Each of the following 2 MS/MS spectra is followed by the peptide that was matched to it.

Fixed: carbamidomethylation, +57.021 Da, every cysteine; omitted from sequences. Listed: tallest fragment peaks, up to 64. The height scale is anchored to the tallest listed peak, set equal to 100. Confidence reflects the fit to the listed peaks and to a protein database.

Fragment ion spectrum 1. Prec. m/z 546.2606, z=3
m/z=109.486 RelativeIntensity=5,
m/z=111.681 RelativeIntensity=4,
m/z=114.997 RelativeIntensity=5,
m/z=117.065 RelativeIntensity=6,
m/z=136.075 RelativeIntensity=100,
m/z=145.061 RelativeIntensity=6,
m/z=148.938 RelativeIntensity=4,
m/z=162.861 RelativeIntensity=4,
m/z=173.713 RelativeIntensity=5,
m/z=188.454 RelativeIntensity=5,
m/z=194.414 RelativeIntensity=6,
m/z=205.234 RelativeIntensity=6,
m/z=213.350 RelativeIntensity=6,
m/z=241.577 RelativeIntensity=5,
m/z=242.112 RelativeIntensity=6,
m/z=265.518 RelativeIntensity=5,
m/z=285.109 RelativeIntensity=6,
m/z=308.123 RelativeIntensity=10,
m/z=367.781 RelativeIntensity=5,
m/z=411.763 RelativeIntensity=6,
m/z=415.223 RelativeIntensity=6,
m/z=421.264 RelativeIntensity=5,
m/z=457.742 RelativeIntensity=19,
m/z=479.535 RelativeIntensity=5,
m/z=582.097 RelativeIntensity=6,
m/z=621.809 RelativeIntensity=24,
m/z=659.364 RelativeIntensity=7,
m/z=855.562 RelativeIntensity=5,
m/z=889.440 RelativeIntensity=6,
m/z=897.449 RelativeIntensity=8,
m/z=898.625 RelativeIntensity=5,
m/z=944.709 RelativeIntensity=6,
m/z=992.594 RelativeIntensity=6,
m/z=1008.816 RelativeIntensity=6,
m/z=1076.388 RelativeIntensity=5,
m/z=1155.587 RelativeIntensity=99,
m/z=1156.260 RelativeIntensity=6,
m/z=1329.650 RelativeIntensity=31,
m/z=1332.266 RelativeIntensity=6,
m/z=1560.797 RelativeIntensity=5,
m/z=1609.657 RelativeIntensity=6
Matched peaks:
117.065 → a2
136.075 → Imm-Y
145.061 → b2
242.112 → SPG internal
308.123 → b3
457.742 → y9++
621.809 → y13++
659.364 → y6
897.449 → y9-NH3
1155.587 → y12
1329.650 → y14
Candidate sequences:
- SGYSSPGSPGTPGSRSR [very likely, 90%]
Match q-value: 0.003; Taxon: Homo sapiens; Observed mass: 1635.760 Da

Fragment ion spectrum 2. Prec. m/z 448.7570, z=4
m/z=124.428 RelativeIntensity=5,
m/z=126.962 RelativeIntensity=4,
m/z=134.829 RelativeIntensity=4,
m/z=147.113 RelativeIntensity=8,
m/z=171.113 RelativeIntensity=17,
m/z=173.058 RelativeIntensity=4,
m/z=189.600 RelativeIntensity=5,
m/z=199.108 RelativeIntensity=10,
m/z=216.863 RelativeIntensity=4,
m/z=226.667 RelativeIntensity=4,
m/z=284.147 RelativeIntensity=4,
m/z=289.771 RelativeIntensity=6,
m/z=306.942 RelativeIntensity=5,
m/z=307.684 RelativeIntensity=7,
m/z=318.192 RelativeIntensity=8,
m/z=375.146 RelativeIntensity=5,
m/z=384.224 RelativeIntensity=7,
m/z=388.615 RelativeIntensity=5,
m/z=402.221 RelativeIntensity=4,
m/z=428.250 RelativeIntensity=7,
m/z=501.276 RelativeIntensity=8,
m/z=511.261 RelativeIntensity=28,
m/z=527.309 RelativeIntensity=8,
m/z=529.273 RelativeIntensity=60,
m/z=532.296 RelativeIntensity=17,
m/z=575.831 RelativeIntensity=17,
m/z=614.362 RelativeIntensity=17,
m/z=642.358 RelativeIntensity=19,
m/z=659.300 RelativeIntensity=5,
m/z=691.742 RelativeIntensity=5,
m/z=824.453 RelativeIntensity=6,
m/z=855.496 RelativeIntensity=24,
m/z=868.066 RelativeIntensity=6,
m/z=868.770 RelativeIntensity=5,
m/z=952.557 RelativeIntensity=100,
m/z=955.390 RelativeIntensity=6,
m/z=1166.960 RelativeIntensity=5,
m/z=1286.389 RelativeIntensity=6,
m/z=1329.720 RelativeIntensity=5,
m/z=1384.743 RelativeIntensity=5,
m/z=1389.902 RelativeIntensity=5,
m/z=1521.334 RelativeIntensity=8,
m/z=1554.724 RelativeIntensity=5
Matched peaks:
147.113 → y1
171.113 → TP-CO internal
199.108 → TP internal
318.192 → y8+++
384.224 → y10+++
428.250 → y7++
501.276 → a5
511.261 → b5-H2O
527.309 → y9++
529.273 → b5
575.831 → y10++
614.362 → a6
642.358 → b6
855.496 → y7
952.557 → y8
Candidate sequences:
- SRTPSLPTPPTREPKK [very likely, 90%]
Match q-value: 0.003; Taxon: Homo sapiens; Observed mass: 1790.999 Da

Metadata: Sample organism: Homo sapiens. The study characterises post-translational modifications, notably novel lysine monomethylation, on detergent-soluble Tau immunoprecipitated from post-mortem entorhinal cortex of early-stage Alzheimer's disease donors and controls. The sample: material: brain entorhinal cortex; extract: Tau immunoprecipitate, Triton-soluble, in-gel digest. The protein sample was treated with trypsin for digestion. Spectra were acquired on LTQ Orbitrap Velos.